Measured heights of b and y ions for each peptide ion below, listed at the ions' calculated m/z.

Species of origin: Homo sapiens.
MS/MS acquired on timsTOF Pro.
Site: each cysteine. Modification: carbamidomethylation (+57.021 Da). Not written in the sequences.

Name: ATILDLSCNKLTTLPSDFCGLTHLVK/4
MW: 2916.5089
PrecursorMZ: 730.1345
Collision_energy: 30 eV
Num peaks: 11
399.260 999 b4
464.258 859 y8^2
514.287 898 b5
558.790 819 b10^2
597.372 375 y5
627.371 453 b6
687.348 546 y12^2
767.477 585 y7
844.937 804 y15^2
1074.576 94 y9
1373.688 539 y12

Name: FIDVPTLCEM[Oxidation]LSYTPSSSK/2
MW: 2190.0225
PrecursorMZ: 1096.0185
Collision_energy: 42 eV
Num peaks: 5
376.187 999 b3
505.262 733 y5
606.309 790 y6
786.440 961 b7
856.405 657 y8

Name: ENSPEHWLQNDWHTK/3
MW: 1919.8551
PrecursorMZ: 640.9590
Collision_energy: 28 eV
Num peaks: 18
244.093 379 b2
286.153 393 y4^2
331.125 430 b3
385.219 768 y3
464.717 537 y7^2
557.220 504 b5
571.299 402 y4
614.299 555 y9^2
682.828 338 y10^2
686.326 999 y5
694.279 439 b6
747.350 227 y11^2
795.876 384 y12^2
800.369 555 y6
839.392 245 y13^2
928.427 504 y7
1041.511 268 y8
1227.591 236 y9

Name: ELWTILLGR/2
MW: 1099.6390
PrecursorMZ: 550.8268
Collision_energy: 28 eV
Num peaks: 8
243.134 353 b2
345.224 528 y3
429.213 495 b3
458.309 999 y4
530.261 825 b4
571.393 457 y5
672.440 415 y6
858.520 659 y7